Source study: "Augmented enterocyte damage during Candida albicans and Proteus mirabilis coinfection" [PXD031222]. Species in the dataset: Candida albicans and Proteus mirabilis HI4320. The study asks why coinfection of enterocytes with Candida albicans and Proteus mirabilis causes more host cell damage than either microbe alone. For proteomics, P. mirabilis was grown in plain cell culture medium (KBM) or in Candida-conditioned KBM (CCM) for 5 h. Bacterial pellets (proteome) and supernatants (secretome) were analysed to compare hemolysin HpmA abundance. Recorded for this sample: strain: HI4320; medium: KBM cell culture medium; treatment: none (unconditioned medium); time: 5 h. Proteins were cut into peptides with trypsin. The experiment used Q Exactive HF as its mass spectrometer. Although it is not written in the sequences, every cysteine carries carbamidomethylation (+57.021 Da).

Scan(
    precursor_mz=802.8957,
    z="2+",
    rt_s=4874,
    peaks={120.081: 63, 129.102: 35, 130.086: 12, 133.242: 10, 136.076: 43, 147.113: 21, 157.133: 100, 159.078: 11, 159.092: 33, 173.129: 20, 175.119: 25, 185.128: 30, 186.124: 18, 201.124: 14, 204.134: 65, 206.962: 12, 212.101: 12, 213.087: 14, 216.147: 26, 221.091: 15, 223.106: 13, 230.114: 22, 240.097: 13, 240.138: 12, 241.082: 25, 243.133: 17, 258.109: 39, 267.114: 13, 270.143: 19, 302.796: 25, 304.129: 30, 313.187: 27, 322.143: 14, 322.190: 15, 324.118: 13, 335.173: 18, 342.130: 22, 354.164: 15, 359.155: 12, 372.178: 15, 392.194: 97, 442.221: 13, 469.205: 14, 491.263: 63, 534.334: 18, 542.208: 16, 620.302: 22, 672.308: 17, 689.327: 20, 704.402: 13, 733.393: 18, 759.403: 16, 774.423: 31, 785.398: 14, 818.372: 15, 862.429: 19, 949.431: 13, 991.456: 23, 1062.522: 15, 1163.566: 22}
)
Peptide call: AIQETAEELEVGMGK (confident, 99%)
Mods: none
Elemental formula: C67H113N17O26S
Mass error: +0.3 ppm
Cleavages seen: 12 of 14
Source protein: Glutamate--tRNA ligase (gltX, B4EZQ7)
Protein positions: 410-424
Protein's organism: Proteus mirabilis
Measured neutral mass: 1603.777 Da
Peak assignments:
129.102: y1-H2O
130.086: y1-NH3
147.113: y1
157.133: a2
185.128: b2
186.124: y2-H2O
204.134: y2
313.187: b3
335.173: y3
354.164: internal EEL-H2O
359.155: internal QET
372.178: internal EEL
392.194: y4
442.221: b4
491.263: y5
620.302: y6
733.393: y7
862.429: y8
1062.522: y10
1163.566: y11